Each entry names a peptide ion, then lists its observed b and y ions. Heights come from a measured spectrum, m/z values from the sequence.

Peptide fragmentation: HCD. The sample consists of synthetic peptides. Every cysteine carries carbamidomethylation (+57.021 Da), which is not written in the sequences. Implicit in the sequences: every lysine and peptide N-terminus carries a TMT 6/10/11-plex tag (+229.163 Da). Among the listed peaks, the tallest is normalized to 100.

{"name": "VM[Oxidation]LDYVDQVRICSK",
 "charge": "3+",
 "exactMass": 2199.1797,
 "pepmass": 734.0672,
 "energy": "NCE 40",
 "mz": [329.239, 376.276, 446.765, 463.308, 476.274, 496.300, 560.329, 589.358, 617.842, 623.338, 667.377, 704.385, 736.422, 748.908, 806.422, 862.964, 867.448, 869.447, 892.524, 936.481, 966.517, 1081.544, 1119.651, 1209.602, 1234.677, 1333.746, 1496.809, 1611.836, 1824.919],
 "I": [51, 27, 4, 25, 8, 7, 100, 2, 6, 49, 6, 18, 36, 59, 9, 16, 13, 11, 4, 2, 7, 6, 7, 2, 8, 4, 4, 4, 7],
 "label": ["b1", "y1", "y5(2+)", "y2", "b2", "y6(2+)", "y7(2+)", "b3", "y8(2+)", "y3", "y9(2+)", "b4", "y4", "y10(2+)", "y11(2+)", "y12(2+)", "b5", "b12(2+)", "y5", "y13(2+)", "b6", "b7", "y7", "b8", "y8", "y9", "y10", "y11", "b13"]}

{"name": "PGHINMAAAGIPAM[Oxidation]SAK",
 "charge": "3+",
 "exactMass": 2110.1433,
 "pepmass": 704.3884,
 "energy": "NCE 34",
 "mz": [261.155, 317.697, 341.194, 374.719, 376.276, 376.712, 384.244, 425.239, 440.239, 447.313, 475.758, 511.276, 521.303, 534.345, 546.795, 575.305, 634.387, 681.380, 682.367, 748.430, 752.417, 849.470, 879.471, 950.508, 1019.576, 1021.545, 1092.582, 1149.604, 1262.688],
 "I": [1, 4, 10, 54, 28, 4, 3, 68, 67, 16, 100, 98, 11, 34, 37, 68, 9, 15, 5, 6, 9, 63, 5, 7, 3, 5, 7, 23, 13],
 "label": ["b3(2+)", "b4(2+)", "y4(2+)", "b5(2+)", "y1", "y5(2+)", "b2", "y6(2+)", "b6(2+)", "y2", "b7(2+)", "b8(2+)", "b3", "y3", "b9(2+)", "b10(2+)", "b4", "y4", "y12(2+)", "b5", "y5", "y6", "b6", "b7", "y8", "b8", "b9", "b10", "b11"]}

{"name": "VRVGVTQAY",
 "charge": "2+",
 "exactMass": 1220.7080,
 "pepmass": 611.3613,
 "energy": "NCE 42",
 "mz": [182.081, 253.118, 321.218, 329.239, 370.753, 421.276, 485.306, 520.824, 584.408, 641.430, 740.498, 841.546, 893.484, 969.604],
 "I": [100, 20, 21, 20, 11, 27, 86, 12, 5, 21, 18, 38, 9, 21],
 "label": ["y1", "y2", "b4(2+)", "b1", "b5(2+)", "b6(2+)", "b7(2+)", "b8(2+)", "b3", "b4", "b5", "b6", "y8", "b7"]}

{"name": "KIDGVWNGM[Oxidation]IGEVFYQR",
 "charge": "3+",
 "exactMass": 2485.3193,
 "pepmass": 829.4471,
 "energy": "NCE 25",
 "mz": [175.119, 303.178, 350.760, 408.273, 436.784, 466.241, 486.318, 579.358, 613.309, 636.379, 664.890, 712.378, 738.408, 758.356, 794.950, 841.420, 887.982, 898.442, 937.516, 971.629, 1011.050, 1011.526, 1092.582, 1156.611, 1215.583, 1329.626, 1515.705, 1671.795],
 "I": [13, 5, 8, 100, 5, 9, 36, 36, 14, 45, 19, 16, 47, 10, 49, 12, 24, 58, 17, 19, 16, 34, 7, 13, 16, 16, 7, 17],
 "label": ["y1", "y2", "b2(2+)", "b3(2+)", "b4(2+)", "y3", "b5(2+)", "b6(2+)", "y4", "b7(2+)", "b8(2+)", "y5", "b9(2+)", "y12(2+)", "b10(2+)", "y6", "b12(2+)", "y7", "b13(2+)", "b5", "b14(2+)", "y8", "b15(2+)", "b16(2+)", "y10", "y11", "y12", "y14"]}

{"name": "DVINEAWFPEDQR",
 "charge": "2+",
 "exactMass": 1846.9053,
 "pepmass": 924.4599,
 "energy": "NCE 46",
 "mz": [175.119, 303.178, 345.197, 418.204, 444.266, 557.350, 644.300, 671.393, 791.368, 800.435, 871.472],
 "I": [26, 64, 100, 3, 35, 16, 4, 17, 1, 16, 6],
 "label": ["y1", "y2", "b1", "y3", "b2", "b3", "y5", "b4", "y6", "b5", "b6"]}

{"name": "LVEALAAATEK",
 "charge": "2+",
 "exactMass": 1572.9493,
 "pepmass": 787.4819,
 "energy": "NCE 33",
 "mz": [343.254, 376.276, 442.323, 505.318, 571.365, 606.366, 642.402, 677.403, 748.440, 755.486, 819.477, 826.524, 897.561, 932.561, 968.598, 1003.599, 1069.646, 1132.641, 1198.688, 1231.710],
 "I": [100, 74, 54, 26, 89, 51, 95, 59, 75, 85, 86, 80, 57, 51, 37, 50, 13, 63, 13, 52],
 "label": ["b1", "y1", "b2", "y2", "b3", "y3", "b4", "y4", "y5", "b5", "y6", "b6", "b7", "y7", "b8", "y8", "b9", "y9", "b10", "y10"]}

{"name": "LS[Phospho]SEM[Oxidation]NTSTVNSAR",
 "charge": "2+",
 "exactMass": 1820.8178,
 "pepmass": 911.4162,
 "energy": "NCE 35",
 "mz": [175.119, 246.156, 333.188, 343.254, 447.231, 510.253, 546.299, 597.285, 647.347, 726.327, 734.379, 835.427, 949.470],
 "I": [71, 17, 21, 100, 23, 10, 13, 4, 21, 14, 34, 20, 25],
 "label": ["y1", "y2", "y3", "b1", "y4", "b2", "y5", "b3", "y6", "b4", "y7", "y8", "y9"]}

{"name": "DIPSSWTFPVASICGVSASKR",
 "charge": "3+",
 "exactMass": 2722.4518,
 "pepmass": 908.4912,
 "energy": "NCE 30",
 "mz": [175.119, 345.197, 458.281, 647.361, 682.880, 729.398, 777.478, 780.940, 854.474, 904.998, 915.477, 933.568, 1016.525, 1093.599, 1133.596, 1163.593, 1190.138, 1206.683, 1293.715, 1364.752, 1560.873],
 "I": [10, 38, 62, 14, 8, 15, 11, 77, 19, 15, 9, 12, 21, 27, 100, 40, 12, 11, 14, 10, 15],
 "label": ["y1", "b1", "b2", "y10(2+)", "y11(2+)", "b5", "y5", "y13(2+)", "y14(2+)", "y15(2+)", "b6", "y7", "b7", "y8", "y19(2+)", "b8", "y20(2+)", "y9", "y10", "y11", "y13"]}

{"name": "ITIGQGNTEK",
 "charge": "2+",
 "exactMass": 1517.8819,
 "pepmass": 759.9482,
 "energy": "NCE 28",
 "mz": [343.254, 376.276, 444.302, 481.759, 505.318, 557.386, 588.825, 606.366, 614.407, 720.409, 742.466, 777.430, 799.488, 905.489, 913.530, 962.510, 1014.578, 1075.594, 1143.621, 1176.642],
 "I": [100, 56, 62, 3, 17, 54, 5, 17, 23, 13, 30, 48, 8, 13, 9, 80, 7, 28, 22, 74],
 "label": ["b1", "y1", "b2", "y7(2+)", "y2", "b3", "y9(2+)", "y3", "b4", "y4", "b5", "y5", "b6", "y6", "b7", "y7", "b8", "y8", "b9", "y9"]}

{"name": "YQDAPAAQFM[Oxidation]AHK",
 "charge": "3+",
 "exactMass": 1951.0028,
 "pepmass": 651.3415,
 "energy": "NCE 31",
 "mz": [257.171, 292.690, 366.207, 376.276, 393.234, 439.741, 503.771, 513.335, 521.292, 539.289, 584.372, 623.334, 636.319, 658.853, 707.356, 716.366, 731.407, 780.396, 788.874, 804.409, 875.446, 878.476, 946.483, 1006.534, 1074.542, 1077.571, 1148.608, 1221.610, 1245.661, 1368.646, 1439.683],
 "I": [39, 19, 17, 53, 6, 33, 10, 73, 5, 15, 61, 16, 52, 22, 100, 2, 28, 3, 8, 2, 48, 20, 51, 5, 49, 4, 2, 15, 4, 5, 6],
 "label": ["y2(2+)", "y3(2+)", "y4(2+)", "y1", "b1", "y5(2+)", "y6(2+)", "y2", "b2", "y7(2+)", "y3", "y9(2+)", "b3", "y10(2+)", "b4", "y11(2+)", "y4", "y12(2+)", "b12(2+)", "b5", "b6", "y5", "b7", "y6", "b8", "y7", "y8", "b9", "y9", "b10", "b11"]}

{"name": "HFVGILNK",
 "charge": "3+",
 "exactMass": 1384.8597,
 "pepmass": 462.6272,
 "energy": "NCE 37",
 "mz": [184.118, 257.652, 307.187, 335.697, 367.229, 376.276, 490.319, 514.298, 603.403, 613.366, 670.387, 716.487, 773.508, 783.471],
 "I": [4, 13, 7, 29, 93, 40, 100, 62, 50, 25, 87, 3, 11, 14],
 "label": ["b1(2+)", "b2(2+)", "b3(2+)", "b4(2+)", "b1", "y1", "y2", "b2", "y3", "b3", "b4", "y4", "y5", "b5"]}

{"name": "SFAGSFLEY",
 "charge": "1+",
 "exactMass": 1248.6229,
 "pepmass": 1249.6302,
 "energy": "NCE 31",
 "mz": [317.202, 464.271, 535.308, 592.329, 679.361, 826.430, 933.435, 939.514, 1068.556],
 "I": [28, 47, 56, 43, 93, 100, 1, 78, 80],
 "label": ["b1", "b2", "b3", "b4", "b5", "b6", "y8", "b7", "b8"]}

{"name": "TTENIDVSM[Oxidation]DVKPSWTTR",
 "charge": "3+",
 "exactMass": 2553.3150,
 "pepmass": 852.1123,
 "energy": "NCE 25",
 "mz": [602.356, 826.437, 903.462, 904.479],
 "I": [100, 67, 33, 67],
 "label": ["y8(2+)", "y12(2+)", "b6", "b12(2+)"]}